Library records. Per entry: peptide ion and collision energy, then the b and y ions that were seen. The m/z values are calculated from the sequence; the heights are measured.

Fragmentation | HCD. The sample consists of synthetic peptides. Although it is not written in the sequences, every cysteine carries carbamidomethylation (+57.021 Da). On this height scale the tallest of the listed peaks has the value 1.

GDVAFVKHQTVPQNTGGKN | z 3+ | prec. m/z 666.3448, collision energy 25
133.061;0.08 y1
272.124;0.23 b3
343.161;0.15 b4
408.204;0.58 y8^2
490.230;0.08 b5
491.759;0.08 b9^2
542.283;0.19 b10^2
572.291;0.04 y11^2
589.298;0.04 b6
590.289;0.08 y6
591.817;0.62 b11^2
640.821;0.08 y12^2
704.868;0.12 y13^2
754.402;0.15 y14^2
815.401;1.00 y8
827.937;0.27 y15^2
863.455;0.27 y16^2
868.939;0.08 b17^2
914.469;0.04 y9
932.987;0.08 b18^2
1015.517;0.04 y10
1182.627;0.15 b11

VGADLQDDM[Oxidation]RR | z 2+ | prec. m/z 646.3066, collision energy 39
157.097;0.73 b2
175.119;1.00 y1
228.134;0.24 b3
331.220;0.10 y2
343.161;0.59 b4
354.658;0.02 y5^2
418.688;0.03 y6^2
456.245;0.15 b5
475.230;0.32 y7^2
478.255;0.10 y3
532.743;0.03 y8^2
568.262;0.03 y9^2
593.282;0.12 y4
596.772;0.08 y10^2
699.331;0.08 b7
814.358;0.05 b8

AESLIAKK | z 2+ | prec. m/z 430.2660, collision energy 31
147.113;0.12 y1
201.087;0.55 b2
275.208;0.21 y2
288.119;0.16 b3
346.245;0.39 y3
394.747;0.08 y7^2
459.329;0.32 y4
572.413;0.12 y5
659.445;1.00 y6
788.488;0.17 y7

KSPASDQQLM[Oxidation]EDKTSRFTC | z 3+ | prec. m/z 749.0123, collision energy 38
157.097;0.24 b3^2
179.048;0.76 y1
216.134;0.27 b2
280.096;0.14 y2
427.165;0.05 y3
572.259;0.11 y9^2
583.266;0.14 y4
586.283;0.14 b6
645.776;0.08 y10^2
670.298;0.57 y5
702.318;0.08 y11^2
714.342;0.08 b7
771.345;0.84 y6
830.377;0.05 y13^2
842.400;0.14 b8
899.440;1.00 y7
931.406;0.14 y15^2
966.925;0.11 y16^2
1014.467;0.54 y8
1015.451;0.30 y17^2
1143.510;0.51 y9
1290.545;0.14 y10
1403.629;0.08 y11